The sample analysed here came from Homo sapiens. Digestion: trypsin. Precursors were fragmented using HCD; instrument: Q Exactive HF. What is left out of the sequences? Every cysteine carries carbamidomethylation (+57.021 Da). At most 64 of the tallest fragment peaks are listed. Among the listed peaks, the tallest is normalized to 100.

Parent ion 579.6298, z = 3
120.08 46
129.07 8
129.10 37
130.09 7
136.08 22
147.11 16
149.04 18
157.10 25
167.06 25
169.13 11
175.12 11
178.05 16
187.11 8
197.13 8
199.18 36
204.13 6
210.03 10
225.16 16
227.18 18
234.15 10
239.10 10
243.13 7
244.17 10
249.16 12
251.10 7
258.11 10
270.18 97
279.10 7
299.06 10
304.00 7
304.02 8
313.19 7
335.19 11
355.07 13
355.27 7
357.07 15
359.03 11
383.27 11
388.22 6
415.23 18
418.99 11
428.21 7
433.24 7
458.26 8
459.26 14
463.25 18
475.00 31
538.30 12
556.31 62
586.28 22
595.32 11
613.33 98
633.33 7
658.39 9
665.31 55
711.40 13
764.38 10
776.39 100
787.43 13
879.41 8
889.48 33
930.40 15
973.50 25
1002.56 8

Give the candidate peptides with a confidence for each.
SGPVKLEFDVSDGATSK [near certain, 99%]

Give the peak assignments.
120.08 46 imm F
129.07 8 unknown
129.10 37 y1-H2O
130.09 7 y1-NH3
136.08 22 unknown
147.11 16 y1
149.04 18 unknown
157.10 25 unknown
167.06 25 unknown
169.13 11 unknown
175.12 11 unknown
178.05 16 unknown
187.11 8 unknown
197.13 8 unknown
199.18 36 unknown
204.13 6 unknown
210.03 10 unknown
225.16 16 unknown
227.18 18 unknown
234.15 10 y2
239.10 10 unknown
243.13 7 unknown
244.17 10 unknown
249.16 12 unknown
251.10 7 unknown
258.11 10 unknown
270.18 97 unknown
279.10 7 unknown
299.06 10 unknown
304.00 7 unknown
304.02 8 unknown
313.19 7 unknown
335.19 11 y3
355.07 13 unknown
355.27 7 unknown
357.07 15 unknown
359.03 11 unknown
383.27 11 unknown
388.22 6 y4-H2O
415.23 18 unknown
418.99 11 unknown
428.21 7 unknown
433.24 7 unknown
458.26 8 unknown
459.26 14 unknown
463.25 18 y5
475.00 31 unknown
538.30 12 unknown
556.31 62 unknown
586.28 22 unknown
595.32 11 unknown
613.33 98 unknown
633.33 7 unknown
658.39 9 unknown
665.31 55 y7
711.40 13 b7
764.38 10 y8
776.39 100 unknown
787.43 13 unknown
879.41 8 y9
889.48 33 unknown
930.40 15 unknown
973.50 25 b9
1002.56 8 unknown

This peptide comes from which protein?
Transforming acidic coiled-coil-containing protein 3 (TACC3, Q9Y6A5), residues 333 to 349.

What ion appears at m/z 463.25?
For m/z 463.25, the assignment is y5: the last 5 residues (GATSK), charge 1+.

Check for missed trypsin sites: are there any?
1, C-terminal to K5.